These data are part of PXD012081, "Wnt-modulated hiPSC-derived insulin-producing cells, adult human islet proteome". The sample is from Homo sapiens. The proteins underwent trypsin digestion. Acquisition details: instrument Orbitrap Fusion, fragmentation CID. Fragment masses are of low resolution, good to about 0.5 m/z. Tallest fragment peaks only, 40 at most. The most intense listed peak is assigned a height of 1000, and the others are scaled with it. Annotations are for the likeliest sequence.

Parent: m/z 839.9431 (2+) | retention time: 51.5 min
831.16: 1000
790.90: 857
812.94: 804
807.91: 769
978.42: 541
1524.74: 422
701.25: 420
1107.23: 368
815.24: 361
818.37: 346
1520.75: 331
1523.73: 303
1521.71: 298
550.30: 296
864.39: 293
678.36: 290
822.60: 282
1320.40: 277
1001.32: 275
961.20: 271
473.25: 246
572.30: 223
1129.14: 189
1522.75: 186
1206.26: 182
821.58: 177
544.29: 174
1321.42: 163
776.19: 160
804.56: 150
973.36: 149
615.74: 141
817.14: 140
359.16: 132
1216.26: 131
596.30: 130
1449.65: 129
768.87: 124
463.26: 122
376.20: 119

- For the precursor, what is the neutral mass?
  1677.872 Da, calculated as (m/z − 1.00728) × 2.

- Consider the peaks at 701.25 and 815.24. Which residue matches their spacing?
  A gap of 113.99 fits asparagine (N), residue mass 114.04.

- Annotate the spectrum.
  [(376.20, "y1"), (463.26, "y2"), (550.30, "y3"), (678.36, "y4"), (864.39, "y5"), (978.42, "y6"), (1107.23, "y7"), (1320.40, "y9"), (359.16, "b1"), (473.25, "b2"), (572.30, "b3"), (701.25, "b4"), (815.24, "b5"), (1001.32, "b6"), (1216.26, "b8"), (544.29, "a3"), (973.36, "a6"), (831.16, "p-H2O 2+"), (1321.42, "y9 isotope")]

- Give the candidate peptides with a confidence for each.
  [TMT6plex]-ENVENWQSSK[TMT6plex]
How sure: firm
Other contenders: n/a

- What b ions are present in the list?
  b1, b2, b3, b4, b5, b6 and b8.

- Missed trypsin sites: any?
  The peptide contains none.